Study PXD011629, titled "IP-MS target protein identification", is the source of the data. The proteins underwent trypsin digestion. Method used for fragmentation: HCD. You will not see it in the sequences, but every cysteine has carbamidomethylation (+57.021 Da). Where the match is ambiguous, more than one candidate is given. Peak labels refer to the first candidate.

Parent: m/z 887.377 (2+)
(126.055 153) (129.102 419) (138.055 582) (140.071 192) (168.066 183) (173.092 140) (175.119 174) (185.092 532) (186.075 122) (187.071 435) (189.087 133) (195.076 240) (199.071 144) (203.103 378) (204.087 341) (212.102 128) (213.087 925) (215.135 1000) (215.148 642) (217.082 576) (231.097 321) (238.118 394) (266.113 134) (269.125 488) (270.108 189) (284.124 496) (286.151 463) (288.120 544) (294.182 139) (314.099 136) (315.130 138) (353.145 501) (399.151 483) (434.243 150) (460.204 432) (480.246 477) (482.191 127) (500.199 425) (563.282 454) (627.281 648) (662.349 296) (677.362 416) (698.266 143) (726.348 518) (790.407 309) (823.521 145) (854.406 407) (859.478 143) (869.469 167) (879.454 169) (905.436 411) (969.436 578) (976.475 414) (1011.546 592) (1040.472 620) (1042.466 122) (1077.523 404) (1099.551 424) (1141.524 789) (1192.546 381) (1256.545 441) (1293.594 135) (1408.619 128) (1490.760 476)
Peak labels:
ion	m/z
y(2) +FK	294.18
y(4) +AS(fo)	480.25
y(5) +M(ox)	627.28
y(6) +V	726.35
y(7) +Q	854.41
y(8) +D	969.44
y(9) +A	1040.47
y(10) +T	1141.52
y(11) +D	1256.55
b(2) +ET	231.10
y(1)-H2O	129.10
y(5)-CH4SO	563.28
y(6)-CH4SO	662.35
y(7)-CH4SO	790.41
y(8)-CH4SO	905.44
y(9)-CH4SO	976.48
y(10)-CH4SO	1077.52
y(11)-CH4SO	1192.55
y(12)-CH4SO	1293.59
y(13)-CH4SO	1408.62
b(2)-H2O	213.09
b(3)-H2O	284.12
b(4)-H2O	399.15
b(5)-H2O	500.20
a(2)	203.10
internal TAD-H2O	270.11
internal TAD	288.12
internal ADQ	315.13
Peptide: ETADTDTADQVM(ox)AS(fo)FK (confidence 0.90)
PTMs: oxidation on M12 and formylation on S14 | Molecular formula: C72H112N18O32S | Calculated mass: 1772.7411 Da | Matched intensity: 51% | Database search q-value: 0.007 | Measured neutral mass: 1772.739 Da | Order taken from the database: E1-T2, A3-T5, A13-S14, F15-K16